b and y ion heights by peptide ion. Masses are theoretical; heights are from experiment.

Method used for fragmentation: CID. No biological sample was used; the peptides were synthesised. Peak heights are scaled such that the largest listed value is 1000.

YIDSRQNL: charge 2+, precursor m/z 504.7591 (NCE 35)
246.145 30 [y2]
277.155 240 [b2]
366.685 20 [y6²⁺]
374.203 50 [y3]
382.190 20 [b6²⁺]
392.182 110 [b3]
439.212 280 [b7²⁺]
479.214 20 [b4]
530.305 40 [y4]
617.337 150 [y5]
635.315 60 [b5]
732.363 1000 [y6]
763.373 80 [b6]
877.416 50 [b7]

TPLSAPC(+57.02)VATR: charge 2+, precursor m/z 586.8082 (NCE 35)
199.108 40 [b2]
276.167 10 [y2]
312.192 140 [b3]
347.204 30 [y3]
352.181 70 [y6²⁺]
387.700 40 [y7²⁺]
399.224 90 [b4]
446.272 10 [y4]
470.261 180 [b5]
487.758 110 [y9²⁺]
536.284 200 [y10²⁺]
606.303 20 [y5]
703.356 1000 [y6]
774.393 270 [y7]
826.413 20 [b8]
861.425 410 [y8]
897.450 10 [b9]
974.509 140 [y9]
998.498 20 [b10]

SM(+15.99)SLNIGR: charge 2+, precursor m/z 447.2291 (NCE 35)
175.119 30 [y1]
232.140 160 [y2]
235.075 290 [b2]
322.107 60 [b3]
345.224 90 [y3]
403.713 80 [y7²⁺]
435.191 50 [b4]
459.267 230 [y4]
549.234 40 [b5]
572.352 150 [y5]
659.383 1000 [y6]
662.318 80 [b6]